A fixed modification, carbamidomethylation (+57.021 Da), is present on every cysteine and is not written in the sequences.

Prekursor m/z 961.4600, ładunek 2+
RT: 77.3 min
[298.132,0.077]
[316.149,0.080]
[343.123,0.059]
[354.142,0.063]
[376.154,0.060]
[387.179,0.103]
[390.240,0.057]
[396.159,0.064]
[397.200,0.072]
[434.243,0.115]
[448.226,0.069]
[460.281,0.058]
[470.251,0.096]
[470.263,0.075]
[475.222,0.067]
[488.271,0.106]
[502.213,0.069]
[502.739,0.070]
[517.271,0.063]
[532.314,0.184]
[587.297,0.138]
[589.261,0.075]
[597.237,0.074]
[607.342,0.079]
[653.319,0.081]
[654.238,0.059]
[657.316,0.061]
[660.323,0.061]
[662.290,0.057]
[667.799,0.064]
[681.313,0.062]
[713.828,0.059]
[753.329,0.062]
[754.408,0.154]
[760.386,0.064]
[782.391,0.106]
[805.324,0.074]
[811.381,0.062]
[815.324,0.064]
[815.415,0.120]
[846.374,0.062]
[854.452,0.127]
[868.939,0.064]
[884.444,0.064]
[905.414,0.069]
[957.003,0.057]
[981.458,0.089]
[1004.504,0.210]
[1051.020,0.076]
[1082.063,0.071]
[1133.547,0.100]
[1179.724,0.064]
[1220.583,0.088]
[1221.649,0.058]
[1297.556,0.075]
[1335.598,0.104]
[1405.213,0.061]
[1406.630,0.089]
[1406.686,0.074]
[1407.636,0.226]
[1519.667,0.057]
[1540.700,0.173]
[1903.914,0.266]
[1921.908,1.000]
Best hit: LSDSLADSESYFFAEIK
Match confidence: 99%
Other candidates: none
Molecular formula: C87H128N18O31
Calculated mass: 1920.8993 Da
Precursor error: +3.2 ppm
Intensity explained: 33%
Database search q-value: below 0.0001
Stretches of unproven order: L1-D3, S4-L5, S10-Y11, A14-K17
Fragment matches:
mz,ion
1921.91,precursor
1004.50,y8
754.41,y6
587.30,b6
1335.60,y11
1133.55,y9
1406.63,y12
1220.58,y10
316.15,b3
607.34,y5
1297.56,b12-H2O
460.28,y4

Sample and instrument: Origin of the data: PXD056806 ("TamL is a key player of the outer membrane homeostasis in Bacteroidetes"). Species of origin: Flavobacterium johnsoniae. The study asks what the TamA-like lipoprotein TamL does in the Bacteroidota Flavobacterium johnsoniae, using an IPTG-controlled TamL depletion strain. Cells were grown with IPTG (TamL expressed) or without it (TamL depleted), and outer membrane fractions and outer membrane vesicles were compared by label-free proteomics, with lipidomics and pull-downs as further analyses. Conditions of this sample: medium: CYE medium. Proteins were cut into peptides with trypsin. The data come from timsTOF Pro.